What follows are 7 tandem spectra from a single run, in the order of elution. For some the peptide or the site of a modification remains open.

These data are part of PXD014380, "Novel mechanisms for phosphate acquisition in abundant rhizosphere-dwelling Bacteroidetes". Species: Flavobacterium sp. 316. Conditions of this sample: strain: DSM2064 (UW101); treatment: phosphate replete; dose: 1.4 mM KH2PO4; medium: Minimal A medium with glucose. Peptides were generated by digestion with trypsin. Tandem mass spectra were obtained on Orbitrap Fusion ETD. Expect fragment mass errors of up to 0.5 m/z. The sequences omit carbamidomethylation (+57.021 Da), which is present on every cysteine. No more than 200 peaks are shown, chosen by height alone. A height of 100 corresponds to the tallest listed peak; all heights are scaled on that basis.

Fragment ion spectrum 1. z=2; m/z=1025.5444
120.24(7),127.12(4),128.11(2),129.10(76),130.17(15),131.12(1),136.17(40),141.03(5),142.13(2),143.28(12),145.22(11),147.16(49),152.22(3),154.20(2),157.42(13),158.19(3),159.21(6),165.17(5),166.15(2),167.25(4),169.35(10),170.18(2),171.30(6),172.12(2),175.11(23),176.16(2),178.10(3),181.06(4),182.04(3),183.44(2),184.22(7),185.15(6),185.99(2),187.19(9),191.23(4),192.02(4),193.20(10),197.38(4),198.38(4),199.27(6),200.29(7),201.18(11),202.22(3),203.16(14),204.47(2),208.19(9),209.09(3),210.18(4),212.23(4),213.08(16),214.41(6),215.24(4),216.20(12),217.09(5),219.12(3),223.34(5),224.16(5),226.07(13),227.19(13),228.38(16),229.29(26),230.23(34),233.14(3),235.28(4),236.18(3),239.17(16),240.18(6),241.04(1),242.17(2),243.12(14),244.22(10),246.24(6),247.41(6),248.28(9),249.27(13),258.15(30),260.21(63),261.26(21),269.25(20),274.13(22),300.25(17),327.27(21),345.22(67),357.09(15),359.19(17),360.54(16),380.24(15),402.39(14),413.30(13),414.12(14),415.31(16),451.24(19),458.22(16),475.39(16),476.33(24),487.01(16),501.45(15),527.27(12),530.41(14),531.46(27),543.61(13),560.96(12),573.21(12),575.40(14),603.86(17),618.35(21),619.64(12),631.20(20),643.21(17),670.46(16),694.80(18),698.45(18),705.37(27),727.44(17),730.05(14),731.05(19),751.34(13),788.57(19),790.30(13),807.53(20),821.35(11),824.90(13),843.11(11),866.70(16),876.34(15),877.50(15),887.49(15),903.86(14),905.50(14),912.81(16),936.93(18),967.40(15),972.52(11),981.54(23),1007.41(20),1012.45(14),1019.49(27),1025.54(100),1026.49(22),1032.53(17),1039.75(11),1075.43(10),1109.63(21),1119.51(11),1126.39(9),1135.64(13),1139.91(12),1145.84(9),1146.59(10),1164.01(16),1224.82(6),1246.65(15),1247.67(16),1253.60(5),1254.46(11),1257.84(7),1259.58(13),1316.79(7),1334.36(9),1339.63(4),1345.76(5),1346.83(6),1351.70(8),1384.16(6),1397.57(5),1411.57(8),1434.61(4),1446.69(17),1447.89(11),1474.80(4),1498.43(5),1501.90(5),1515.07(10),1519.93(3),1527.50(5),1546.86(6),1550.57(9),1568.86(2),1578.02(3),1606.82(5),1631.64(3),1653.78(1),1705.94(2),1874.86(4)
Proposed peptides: unidentified

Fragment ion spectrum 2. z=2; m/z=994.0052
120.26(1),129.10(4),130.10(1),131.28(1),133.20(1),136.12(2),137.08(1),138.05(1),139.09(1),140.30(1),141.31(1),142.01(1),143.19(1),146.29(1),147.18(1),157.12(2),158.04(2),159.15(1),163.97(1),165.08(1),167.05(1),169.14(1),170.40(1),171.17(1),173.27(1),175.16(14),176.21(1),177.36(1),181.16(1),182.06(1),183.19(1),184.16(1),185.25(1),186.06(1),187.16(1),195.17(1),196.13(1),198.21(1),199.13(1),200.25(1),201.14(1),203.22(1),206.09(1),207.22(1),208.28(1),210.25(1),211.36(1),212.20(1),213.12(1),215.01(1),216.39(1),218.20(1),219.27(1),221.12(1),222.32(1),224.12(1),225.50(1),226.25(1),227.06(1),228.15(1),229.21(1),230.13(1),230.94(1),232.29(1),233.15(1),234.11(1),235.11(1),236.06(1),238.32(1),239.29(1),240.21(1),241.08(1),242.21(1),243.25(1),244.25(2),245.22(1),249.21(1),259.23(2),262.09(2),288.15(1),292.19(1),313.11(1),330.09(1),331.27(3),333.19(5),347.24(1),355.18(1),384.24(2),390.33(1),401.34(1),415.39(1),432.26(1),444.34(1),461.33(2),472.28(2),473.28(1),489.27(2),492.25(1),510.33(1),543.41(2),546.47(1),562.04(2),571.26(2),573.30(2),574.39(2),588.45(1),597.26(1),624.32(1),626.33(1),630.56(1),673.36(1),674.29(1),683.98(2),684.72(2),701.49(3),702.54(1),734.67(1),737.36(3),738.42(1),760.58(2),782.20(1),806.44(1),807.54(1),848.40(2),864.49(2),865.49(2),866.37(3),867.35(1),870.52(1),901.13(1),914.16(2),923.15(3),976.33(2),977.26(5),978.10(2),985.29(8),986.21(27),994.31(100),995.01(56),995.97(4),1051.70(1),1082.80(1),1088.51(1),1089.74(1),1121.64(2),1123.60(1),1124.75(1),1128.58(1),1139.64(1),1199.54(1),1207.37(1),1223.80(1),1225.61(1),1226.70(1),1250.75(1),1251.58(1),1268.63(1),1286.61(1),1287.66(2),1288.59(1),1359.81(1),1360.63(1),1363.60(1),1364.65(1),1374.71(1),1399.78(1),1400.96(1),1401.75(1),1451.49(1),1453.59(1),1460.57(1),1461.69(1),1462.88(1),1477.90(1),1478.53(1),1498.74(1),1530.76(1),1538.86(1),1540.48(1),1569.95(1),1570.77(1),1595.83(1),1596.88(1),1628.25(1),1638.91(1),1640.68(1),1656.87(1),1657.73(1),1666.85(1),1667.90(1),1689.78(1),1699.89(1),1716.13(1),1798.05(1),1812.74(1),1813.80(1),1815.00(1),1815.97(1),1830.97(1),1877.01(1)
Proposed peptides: unknown

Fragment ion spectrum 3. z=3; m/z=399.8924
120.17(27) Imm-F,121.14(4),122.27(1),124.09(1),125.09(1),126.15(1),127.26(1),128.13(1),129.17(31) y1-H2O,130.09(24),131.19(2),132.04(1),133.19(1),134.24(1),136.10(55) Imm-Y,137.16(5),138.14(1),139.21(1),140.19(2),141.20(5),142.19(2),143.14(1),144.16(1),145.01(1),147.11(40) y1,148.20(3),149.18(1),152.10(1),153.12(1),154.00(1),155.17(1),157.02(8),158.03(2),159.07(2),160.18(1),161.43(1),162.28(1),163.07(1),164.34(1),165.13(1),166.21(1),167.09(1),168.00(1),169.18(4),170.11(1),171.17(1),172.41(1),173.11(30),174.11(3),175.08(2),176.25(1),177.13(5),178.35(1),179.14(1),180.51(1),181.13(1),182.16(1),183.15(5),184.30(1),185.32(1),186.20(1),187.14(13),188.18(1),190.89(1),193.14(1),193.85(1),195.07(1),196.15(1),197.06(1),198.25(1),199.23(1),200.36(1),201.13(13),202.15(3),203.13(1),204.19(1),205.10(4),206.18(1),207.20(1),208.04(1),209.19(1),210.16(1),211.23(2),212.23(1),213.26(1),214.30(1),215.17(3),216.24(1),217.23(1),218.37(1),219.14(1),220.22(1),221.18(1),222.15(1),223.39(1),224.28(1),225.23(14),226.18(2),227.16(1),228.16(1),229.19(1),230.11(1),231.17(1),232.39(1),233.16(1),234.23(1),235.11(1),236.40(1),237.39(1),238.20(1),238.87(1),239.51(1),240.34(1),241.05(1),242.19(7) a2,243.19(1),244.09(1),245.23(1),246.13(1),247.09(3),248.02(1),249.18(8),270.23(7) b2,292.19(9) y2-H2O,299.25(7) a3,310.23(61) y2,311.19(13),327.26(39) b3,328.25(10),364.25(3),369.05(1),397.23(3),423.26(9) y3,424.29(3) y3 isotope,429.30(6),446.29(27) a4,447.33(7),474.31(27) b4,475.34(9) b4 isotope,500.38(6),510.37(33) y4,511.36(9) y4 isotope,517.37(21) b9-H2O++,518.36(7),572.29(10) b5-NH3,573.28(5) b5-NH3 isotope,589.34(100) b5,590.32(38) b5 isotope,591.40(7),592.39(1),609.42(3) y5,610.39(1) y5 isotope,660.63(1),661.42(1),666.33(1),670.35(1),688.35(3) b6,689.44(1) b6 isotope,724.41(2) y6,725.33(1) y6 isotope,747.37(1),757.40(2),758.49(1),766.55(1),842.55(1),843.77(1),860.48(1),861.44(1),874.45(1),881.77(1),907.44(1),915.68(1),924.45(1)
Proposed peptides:
1) R(me)VGFDVSLYK (confidence 85%)
Source protein: TonB-linked outer membrane protein, SusC/RagA family (SAMN02927916_3564, A0ABY0M307); Location: 758-767

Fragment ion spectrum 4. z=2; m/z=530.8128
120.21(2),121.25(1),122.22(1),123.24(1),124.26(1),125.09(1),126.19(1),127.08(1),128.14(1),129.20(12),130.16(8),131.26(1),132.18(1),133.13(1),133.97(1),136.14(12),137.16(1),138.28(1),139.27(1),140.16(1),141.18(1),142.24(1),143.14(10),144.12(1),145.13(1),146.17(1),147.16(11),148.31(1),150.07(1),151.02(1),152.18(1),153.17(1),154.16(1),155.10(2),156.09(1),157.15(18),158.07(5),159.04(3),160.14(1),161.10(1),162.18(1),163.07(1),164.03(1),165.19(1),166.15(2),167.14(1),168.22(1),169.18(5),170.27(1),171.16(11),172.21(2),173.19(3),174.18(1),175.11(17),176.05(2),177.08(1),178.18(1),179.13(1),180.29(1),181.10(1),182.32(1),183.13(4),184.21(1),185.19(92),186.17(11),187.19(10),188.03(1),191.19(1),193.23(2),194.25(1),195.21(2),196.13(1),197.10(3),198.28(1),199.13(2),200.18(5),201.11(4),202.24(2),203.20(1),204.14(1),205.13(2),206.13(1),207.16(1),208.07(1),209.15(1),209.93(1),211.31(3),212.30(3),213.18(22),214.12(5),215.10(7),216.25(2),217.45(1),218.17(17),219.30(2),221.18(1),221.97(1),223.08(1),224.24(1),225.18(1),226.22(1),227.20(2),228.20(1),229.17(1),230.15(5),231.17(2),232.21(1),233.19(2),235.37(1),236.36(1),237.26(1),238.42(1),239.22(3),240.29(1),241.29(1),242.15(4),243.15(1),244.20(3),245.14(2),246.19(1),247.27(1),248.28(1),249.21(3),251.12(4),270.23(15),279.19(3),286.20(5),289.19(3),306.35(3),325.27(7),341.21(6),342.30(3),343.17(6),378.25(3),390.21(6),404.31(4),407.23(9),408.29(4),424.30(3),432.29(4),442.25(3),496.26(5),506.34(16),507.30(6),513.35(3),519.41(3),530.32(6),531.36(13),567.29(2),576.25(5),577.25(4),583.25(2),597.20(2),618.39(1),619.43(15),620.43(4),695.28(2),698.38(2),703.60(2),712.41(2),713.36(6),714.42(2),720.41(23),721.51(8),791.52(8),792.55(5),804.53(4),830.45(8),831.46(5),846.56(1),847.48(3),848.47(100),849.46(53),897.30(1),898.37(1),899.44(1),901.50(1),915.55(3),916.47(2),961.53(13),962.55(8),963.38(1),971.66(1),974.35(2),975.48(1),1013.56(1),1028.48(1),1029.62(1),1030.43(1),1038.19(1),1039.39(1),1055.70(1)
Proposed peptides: unassigned

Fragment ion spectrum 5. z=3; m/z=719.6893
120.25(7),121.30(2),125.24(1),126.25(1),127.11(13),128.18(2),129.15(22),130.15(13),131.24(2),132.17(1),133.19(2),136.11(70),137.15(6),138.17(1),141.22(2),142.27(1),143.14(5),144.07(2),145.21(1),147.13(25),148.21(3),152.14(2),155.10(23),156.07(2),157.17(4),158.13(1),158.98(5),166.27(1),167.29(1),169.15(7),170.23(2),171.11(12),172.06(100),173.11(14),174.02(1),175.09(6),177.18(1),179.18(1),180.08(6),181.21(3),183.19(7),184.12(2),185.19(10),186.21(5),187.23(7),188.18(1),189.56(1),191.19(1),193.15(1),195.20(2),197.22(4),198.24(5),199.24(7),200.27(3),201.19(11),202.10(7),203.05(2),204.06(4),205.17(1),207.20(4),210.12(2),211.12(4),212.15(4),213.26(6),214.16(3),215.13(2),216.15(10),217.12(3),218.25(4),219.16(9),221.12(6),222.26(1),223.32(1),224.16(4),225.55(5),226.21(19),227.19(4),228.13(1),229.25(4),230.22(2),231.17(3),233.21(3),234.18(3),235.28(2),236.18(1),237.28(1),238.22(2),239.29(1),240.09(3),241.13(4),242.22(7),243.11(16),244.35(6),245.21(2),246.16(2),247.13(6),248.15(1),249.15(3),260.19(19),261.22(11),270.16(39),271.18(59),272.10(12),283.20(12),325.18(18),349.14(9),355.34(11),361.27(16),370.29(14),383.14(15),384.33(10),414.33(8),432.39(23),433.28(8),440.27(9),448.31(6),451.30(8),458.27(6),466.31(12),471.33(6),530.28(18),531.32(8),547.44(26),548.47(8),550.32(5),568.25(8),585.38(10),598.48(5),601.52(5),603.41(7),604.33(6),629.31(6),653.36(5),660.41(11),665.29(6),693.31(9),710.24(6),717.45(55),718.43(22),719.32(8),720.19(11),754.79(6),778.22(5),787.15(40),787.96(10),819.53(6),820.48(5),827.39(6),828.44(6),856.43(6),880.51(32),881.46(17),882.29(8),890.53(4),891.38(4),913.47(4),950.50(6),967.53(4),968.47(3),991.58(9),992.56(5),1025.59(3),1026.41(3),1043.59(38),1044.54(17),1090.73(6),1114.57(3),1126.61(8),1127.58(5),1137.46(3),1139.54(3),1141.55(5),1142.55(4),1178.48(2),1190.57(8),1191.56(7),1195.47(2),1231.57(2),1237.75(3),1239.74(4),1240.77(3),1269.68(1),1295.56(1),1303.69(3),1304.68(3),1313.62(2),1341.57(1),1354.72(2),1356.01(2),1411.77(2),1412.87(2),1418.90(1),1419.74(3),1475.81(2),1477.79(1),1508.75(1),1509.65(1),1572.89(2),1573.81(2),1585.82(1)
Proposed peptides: not identified

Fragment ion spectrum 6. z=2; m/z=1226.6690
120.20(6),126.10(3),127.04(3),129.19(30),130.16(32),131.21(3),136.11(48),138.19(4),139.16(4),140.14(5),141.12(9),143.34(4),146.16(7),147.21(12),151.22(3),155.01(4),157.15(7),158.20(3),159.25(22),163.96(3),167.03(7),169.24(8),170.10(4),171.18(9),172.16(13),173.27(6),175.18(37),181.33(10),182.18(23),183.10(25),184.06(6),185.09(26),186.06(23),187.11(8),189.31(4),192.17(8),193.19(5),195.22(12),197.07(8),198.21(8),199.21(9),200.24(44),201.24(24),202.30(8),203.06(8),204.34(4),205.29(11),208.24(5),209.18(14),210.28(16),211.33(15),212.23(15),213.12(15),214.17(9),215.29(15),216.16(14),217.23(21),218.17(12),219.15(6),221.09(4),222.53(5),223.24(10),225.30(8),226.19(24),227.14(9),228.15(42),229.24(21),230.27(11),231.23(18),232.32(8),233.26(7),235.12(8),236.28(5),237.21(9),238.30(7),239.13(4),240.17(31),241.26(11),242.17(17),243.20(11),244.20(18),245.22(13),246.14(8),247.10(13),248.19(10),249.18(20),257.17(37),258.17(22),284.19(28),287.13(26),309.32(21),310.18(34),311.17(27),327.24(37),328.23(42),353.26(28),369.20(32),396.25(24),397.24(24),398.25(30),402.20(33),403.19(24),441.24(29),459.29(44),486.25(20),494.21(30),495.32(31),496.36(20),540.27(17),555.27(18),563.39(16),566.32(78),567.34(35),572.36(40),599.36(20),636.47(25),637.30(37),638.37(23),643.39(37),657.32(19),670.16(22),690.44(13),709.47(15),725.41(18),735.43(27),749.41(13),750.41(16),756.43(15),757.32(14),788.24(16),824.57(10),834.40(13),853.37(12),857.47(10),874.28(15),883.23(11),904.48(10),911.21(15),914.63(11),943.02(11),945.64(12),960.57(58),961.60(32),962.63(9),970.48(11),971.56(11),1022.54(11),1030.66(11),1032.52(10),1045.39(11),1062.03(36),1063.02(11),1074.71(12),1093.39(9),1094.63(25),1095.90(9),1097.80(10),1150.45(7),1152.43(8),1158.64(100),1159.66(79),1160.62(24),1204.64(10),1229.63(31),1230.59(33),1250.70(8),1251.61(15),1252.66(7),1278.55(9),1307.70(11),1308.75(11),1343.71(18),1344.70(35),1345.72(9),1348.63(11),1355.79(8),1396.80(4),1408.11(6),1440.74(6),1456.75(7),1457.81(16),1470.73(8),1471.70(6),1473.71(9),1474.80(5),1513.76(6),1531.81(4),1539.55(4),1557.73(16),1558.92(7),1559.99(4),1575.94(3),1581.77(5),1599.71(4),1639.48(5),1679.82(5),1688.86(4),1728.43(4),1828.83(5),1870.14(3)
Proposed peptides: not identified

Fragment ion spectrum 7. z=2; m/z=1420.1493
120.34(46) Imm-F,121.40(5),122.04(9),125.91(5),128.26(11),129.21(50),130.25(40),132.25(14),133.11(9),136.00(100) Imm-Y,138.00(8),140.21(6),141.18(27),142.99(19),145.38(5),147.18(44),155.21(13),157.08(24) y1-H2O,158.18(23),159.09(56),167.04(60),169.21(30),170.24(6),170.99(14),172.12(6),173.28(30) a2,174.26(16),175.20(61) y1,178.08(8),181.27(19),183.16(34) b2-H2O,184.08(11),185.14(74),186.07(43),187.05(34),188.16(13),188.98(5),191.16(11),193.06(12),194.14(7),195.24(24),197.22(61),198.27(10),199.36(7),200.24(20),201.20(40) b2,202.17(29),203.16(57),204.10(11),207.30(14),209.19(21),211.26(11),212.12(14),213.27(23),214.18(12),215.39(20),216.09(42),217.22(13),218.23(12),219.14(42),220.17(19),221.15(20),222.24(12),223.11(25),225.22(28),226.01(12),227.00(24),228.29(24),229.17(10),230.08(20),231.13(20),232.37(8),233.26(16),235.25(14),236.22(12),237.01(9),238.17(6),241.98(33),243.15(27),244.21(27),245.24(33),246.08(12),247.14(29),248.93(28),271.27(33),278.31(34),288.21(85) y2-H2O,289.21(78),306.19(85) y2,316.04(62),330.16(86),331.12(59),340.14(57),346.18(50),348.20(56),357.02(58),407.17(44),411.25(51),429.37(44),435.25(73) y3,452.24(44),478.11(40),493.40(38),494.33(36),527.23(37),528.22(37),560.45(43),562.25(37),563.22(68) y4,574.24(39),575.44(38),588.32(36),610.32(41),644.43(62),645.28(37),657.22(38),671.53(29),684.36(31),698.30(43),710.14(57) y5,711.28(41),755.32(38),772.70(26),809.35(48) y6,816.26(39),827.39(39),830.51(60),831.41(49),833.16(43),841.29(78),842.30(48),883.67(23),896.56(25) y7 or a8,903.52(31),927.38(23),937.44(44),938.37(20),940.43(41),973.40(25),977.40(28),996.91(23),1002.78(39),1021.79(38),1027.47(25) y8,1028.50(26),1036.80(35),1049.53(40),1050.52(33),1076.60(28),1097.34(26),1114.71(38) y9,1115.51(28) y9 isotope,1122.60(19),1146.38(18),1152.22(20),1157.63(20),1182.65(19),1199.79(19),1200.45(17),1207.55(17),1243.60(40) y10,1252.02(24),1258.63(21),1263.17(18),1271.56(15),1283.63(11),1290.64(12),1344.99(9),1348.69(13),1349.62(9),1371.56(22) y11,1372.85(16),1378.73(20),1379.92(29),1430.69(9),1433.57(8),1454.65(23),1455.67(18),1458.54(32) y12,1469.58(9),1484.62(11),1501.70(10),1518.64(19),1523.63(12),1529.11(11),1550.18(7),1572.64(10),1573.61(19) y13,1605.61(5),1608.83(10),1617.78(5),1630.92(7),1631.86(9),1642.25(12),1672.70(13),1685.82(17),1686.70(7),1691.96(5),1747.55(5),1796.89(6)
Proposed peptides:
1) TVPSYTQFDILN(deam)SQESMSVFQEMR selected as M+1 (confidence 75%)
2) TVPSYTQ(deam)FDILNSQESMSVFQEMR selected as M+1 (confidence 15%)